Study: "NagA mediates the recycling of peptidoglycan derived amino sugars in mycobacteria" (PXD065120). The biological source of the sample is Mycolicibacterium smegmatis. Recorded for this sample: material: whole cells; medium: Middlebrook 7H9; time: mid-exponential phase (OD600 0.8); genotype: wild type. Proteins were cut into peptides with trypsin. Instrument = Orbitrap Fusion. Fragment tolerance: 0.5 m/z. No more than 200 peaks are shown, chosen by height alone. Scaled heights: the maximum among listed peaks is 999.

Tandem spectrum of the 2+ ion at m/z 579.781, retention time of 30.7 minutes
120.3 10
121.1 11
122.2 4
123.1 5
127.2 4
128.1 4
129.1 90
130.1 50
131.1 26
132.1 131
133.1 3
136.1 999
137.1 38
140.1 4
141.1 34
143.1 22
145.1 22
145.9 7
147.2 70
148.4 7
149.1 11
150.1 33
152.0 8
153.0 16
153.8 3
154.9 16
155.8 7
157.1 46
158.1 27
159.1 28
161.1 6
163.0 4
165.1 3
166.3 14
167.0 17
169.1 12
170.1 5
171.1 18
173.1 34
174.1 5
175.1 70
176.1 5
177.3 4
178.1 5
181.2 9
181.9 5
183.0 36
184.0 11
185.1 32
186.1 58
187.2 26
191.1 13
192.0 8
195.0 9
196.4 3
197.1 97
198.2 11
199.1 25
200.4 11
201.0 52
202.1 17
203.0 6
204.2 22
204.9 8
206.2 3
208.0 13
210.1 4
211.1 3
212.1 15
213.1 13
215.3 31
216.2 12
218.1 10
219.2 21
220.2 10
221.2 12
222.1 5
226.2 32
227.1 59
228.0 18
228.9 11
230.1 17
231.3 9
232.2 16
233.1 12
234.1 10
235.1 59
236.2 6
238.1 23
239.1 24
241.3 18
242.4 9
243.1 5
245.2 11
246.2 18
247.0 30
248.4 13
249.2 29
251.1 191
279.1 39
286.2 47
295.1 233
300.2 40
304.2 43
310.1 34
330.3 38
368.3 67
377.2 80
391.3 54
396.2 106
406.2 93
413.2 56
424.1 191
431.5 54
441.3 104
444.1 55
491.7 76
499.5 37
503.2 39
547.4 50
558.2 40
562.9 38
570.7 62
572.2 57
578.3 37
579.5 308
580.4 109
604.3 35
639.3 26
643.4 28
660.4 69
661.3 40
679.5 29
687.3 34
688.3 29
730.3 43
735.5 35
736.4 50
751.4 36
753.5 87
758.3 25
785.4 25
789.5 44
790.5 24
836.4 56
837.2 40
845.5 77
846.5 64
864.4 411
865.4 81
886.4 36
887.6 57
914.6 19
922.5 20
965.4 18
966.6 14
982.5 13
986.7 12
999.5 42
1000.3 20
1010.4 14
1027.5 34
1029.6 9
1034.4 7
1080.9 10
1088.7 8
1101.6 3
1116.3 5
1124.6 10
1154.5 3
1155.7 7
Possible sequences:
1. GGATHPGTGQYL | secure
Mods: none
Molecular formula: C50H75N15O17
Intensity explained: 34%
Cleavages seen: 5 of 11
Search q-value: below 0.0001
Protein match: Bacterial proteasome activator (bpa, A0R5Z0)
Position in protein: 164-175
Species: Mycolicibacterium smegmatis
Stretches of unproven order: G1-A3, T4-H5, P6-G9
Assignments: 132.1 [y1] | 136.1 [imm. Y] | 186.1 [b3] | 295.1 [y2] | 396.2 [a5] | 406.2 [b5-H2O or y3-NH3] | 424.1 [b5] | 503.2 [b6-H2O] | 736.4 [b9] | 864.4 [b10] | 865.4 [b10 isotope]